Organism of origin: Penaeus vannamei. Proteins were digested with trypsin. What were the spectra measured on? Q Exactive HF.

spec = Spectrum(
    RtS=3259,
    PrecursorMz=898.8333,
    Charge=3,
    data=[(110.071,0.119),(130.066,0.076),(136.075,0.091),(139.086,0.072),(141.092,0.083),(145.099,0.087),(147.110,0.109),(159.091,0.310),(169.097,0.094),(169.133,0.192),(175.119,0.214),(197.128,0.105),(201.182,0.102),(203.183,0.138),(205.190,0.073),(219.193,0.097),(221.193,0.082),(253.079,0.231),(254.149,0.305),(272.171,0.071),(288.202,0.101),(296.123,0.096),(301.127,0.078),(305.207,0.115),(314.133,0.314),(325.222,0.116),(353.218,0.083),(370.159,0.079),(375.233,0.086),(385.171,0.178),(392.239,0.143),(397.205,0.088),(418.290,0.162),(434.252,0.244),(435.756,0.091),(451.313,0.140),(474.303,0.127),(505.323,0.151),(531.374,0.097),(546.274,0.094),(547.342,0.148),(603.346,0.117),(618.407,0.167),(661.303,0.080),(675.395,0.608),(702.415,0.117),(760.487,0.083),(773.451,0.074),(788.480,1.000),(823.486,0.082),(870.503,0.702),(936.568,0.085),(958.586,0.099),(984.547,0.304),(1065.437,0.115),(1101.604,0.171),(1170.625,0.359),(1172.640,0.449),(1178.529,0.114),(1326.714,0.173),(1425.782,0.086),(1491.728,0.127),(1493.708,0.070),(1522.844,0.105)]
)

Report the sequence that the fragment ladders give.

With m/z 898.8333 and charge 3+, the precursor has a neutral mass of 2693.478 Da.

y ladder from the C-terminus, baseline water + proton = 19.018:
y1 175.119: +156.101 = R
y2 288.202: +113.083 = L/I
y3 375.233: +87.031 = S
y4 474.303: +99.070 = V
y5 603.346: +129.043 = E
y6 702.415: +99.069 = V
y7 773.451: +71.036 = A
y8 870.503: +97.052 = P
y9 984.547: +114.044 = N
y10 1170.625: +186.078 = W
y(n) 1326.714: +156.089 = a mass that would fit R, or G + V
y(n) 1522.844: +196.130 = a mass that would fit P + V
From the end of the y ladder to the whole peptide (MH+): 1171.64 = a gap that this step does not resolve

With a proton (1.007) as the starting point, the b ladder from the N-terminus reads:
b1 434.252: +433.245 = E with the terminal +304.21
b2 547.342: +113.090 = L/I
b3 675.395: +128.053 = Q
b4 788.480: +113.085 = L/I
b(n) 1101.604: +313.124 = a gap that this step does not resolve
b(n) 1172.640: +71.036 = A
b(n) 1425.782: +253.142 = a mass that would fit P + R

Between the cleavages of b 1425.782 and y 1326.714, by the precursor mass: 57.00 = G
Between the cleavages of b 1425.782 and y 1170.625, by the precursor mass: 99.09 = V

These steps get as far as [iTRAQ8plex]-ELQL(313.124 Da)A(196.130 Da)GVWNPAVEVSLR, leaving the gaps open. L = Leu or Ile.

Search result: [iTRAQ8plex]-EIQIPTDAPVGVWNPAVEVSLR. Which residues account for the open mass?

- PTD: calculated 313.127, observed 313.124
- PV: calculated 196.121, observed 196.130
Total: 2693.470 Da calculated, 2693.478 Da from the precursor.

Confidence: very strong
Matched peaks: 788.480 b4, 870.503 y8, 675.395 b3, 1172.640 b8, 1170.625 y10, 314.133 int PTD, 159.091 immonium W, 254.149 int PVG, 984.547 y9, 434.252 b1, 175.119 y1, 169.133 int PV-CO, 385.171 int PTDA, 1326.714 y12, 1101.604 b7, 547.342 b2, 474.303 y4, 603.346 y5, 702.415 y6, 1522.844 y14, 197.128 int PV, 288.202 y2, 296.123 int PTD-H2O, 169.097 int AP, 435.756 y8++, 397.205 int PAVE, 375.233 y3, 1425.782 b11, 760.487 a4, 353.218 int PVGV, 301.127 int WN, 773.451 y7